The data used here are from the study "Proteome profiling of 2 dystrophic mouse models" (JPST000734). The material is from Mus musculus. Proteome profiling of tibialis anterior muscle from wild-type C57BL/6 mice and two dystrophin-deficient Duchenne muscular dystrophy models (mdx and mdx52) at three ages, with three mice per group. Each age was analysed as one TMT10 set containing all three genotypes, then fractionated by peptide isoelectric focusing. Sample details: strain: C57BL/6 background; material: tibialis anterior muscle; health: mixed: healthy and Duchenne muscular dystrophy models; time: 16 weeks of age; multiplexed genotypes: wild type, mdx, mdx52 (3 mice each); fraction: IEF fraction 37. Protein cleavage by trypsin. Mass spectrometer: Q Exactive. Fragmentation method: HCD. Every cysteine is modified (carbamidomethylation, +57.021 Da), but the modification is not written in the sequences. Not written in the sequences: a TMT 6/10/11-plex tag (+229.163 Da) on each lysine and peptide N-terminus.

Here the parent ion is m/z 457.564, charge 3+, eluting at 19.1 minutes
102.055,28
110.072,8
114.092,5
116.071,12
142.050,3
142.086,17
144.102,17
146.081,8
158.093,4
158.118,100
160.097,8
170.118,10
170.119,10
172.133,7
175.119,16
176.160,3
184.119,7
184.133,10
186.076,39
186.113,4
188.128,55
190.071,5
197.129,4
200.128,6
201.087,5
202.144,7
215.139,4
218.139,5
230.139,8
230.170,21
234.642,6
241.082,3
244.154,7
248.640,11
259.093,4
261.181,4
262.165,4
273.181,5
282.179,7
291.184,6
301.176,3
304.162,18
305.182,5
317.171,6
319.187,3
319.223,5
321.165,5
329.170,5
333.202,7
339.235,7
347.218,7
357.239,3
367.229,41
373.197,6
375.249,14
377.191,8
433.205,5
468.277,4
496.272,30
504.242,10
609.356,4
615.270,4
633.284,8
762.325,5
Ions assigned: 175.12 (y1 +R), 304.16 (y2 +E), 433.21 (y3 +E), 504.24 (y4 +A), 633.28 (y5 +E), 762.33 (y6 +E), 367.23 (b1 +H), 184.12 (b1(2+)), 496.27 (b2 +E), 248.64 (b2(2+)), 609.36 (b3 +L), 305.18 (b3(2+)), 158.09 (y1-NH3), 615.27 (y5-H2O), 339.24 (a1), 468.28 (a2), 102.06 (imm(E)), 110.07 (imm(H)), 230.17 (cleaved tag)
Likeliest peptide: HELEEAEER
Estimated confidence: 0.99
Chemical formula: C54[13C]4H92N15[15N]O22
Share of listed intensity explained: 33%
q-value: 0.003
Order taken from the database: none